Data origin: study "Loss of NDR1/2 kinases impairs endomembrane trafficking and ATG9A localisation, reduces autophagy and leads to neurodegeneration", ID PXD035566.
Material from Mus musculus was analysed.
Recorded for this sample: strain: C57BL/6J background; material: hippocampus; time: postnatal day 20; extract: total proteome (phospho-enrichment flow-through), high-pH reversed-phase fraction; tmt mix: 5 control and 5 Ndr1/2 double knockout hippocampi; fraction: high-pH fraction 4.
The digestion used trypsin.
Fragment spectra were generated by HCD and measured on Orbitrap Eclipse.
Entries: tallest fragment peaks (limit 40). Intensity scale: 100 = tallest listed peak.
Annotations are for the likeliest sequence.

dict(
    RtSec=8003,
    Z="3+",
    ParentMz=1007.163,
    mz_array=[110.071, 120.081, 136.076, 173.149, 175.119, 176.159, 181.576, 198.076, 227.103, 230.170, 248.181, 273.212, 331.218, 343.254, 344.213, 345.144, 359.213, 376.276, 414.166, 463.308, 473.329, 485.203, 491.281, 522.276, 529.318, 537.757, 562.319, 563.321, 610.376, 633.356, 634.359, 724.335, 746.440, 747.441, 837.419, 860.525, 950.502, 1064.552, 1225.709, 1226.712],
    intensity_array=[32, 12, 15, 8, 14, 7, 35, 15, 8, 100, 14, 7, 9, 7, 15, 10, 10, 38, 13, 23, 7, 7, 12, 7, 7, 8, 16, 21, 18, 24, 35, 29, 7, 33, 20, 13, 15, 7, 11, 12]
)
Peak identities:
- 376.276: y1
- 463.308: y2
- 610.376: y3
- 747.441: y4
- 860.525: y5
- 359.213: b1
- 522.276: b2
- 724.335: b4
- 837.419: b5
- 950.502: b6
- 1064.552: b7
- 331.218: a1
- 110.071: immonium H
- 120.081: immonium F
- 136.076: immonium Y
- 230.170: cleaved tag
Top candidate: (tmt)-EYSDLLNTQDMYNDDLIHFSK(tmt)
How sure: 0.99
Alternatives: none
Mods: a TMT 6/10/11-plex tag on the N-terminus and a TMT 6/10/11-plex tag on K21
Protein: Amyloid-beta A4 precursor protein-binding family A member 1 (Apba1, B2RUJ5)
Protein positions: 635-655
Organism: Mus musculus
Observed mass: 3018.467 Da